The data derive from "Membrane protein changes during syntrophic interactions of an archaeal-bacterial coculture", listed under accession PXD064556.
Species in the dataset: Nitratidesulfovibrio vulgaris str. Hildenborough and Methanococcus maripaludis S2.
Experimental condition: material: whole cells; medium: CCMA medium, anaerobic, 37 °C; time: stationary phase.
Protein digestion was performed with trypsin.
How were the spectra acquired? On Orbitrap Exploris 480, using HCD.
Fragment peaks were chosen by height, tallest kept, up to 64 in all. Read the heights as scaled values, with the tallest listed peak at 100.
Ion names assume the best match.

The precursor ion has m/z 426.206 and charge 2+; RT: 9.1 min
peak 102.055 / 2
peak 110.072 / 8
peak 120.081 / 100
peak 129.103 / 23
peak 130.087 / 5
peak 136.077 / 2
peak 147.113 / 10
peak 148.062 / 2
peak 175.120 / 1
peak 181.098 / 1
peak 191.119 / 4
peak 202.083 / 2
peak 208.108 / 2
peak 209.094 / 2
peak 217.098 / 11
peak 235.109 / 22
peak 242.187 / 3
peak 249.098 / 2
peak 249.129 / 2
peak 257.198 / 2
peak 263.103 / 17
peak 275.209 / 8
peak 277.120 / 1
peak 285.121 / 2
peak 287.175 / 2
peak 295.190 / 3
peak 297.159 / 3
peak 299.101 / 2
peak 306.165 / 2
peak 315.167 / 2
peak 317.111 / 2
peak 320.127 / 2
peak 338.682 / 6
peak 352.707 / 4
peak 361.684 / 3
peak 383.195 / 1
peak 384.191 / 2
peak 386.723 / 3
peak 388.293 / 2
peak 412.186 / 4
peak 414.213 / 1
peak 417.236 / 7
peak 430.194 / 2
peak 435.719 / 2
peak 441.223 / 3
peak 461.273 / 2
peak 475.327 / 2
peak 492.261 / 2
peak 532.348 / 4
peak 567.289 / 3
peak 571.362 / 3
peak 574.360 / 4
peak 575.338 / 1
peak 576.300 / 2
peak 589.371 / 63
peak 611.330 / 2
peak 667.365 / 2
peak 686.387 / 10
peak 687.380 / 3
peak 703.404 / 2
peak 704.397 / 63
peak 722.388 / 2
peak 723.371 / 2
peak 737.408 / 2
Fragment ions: imm H at 110.072, b5 at 567.289, y6-H2O²⁺ at 361.684, y3 at 441.223, y5-H2O²⁺ at 297.159, y1 at 148.062, y5²⁺ at 306.165, y5 at 611.330, y2 at 285.121, imm E at 102.055
Interpretation: (-17.03)-QEGIRHE - 0.90
Mods: cyclisation to pyroglutamate on the N-terminus; Calculated mass: 850.3933 Da; Backbone bonds with an ion: 4 of 6; From protein: Iron-sulfur cluster-binding protein (DVU_1782, Q72B56); Protein positions: 469-475; Neutral mass: 850.397 Da; Order taken from the database: Q1-E2, G3-I4